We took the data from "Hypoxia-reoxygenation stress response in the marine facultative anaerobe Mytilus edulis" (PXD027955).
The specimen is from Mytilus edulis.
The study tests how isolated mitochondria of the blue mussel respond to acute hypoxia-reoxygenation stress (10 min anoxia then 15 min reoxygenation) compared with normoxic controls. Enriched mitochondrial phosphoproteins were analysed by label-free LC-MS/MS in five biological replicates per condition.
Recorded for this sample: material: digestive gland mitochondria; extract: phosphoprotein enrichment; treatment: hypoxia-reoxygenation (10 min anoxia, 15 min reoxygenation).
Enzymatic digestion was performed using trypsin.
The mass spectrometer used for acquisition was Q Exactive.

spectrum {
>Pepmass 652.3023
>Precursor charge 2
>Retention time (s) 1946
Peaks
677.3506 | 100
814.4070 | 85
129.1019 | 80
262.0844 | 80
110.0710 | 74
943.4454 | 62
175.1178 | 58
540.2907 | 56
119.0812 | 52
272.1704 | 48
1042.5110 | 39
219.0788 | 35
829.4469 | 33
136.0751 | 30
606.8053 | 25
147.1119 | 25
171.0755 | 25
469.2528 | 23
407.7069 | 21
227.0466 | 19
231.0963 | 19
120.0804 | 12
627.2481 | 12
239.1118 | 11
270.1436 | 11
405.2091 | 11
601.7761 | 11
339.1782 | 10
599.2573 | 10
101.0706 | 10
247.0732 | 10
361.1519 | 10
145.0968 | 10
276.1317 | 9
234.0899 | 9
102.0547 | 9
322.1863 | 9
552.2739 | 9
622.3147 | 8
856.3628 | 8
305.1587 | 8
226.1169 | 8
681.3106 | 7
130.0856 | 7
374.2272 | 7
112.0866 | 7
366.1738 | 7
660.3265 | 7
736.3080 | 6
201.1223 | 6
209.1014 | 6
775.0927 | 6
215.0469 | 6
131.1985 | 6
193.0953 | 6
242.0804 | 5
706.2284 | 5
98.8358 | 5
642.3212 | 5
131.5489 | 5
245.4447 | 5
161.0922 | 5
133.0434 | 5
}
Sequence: TC(+57.02)VEHHAFFR
Match confidence: near certain
Mods: carbamidomethylation on C2
Elemental formula: C58H82N18O15S
Precursor error: -2.1 ppm
Share of listed intensity explained: 55%
Bonds covered: 9 of 9
Assignments: y1 at 175.1178; y2 at 322.1863; y3 at 469.2528; y4 at 540.2907; y5 at 677.3506; y5^2+ at 339.1782; y6 at 814.4070; y6^2+ at 407.7069; y7 at 943.4454; y8 at 1042.5110; y9^2+ at 601.7761; b2 at 262.0844; b3 at 361.1519; b5 at 627.2481; y2-17 at 305.1587; y5-17 at 660.3265; a2 at 234.0899; a5 at 599.2573; HA internal at 209.1014; VEH internal at 366.1738; immonium E at 102.0547; immonium H at 110.0710; immonium R-17 at 112.0866; immonium F at 120.0804; immonium C(cam) at 133.0434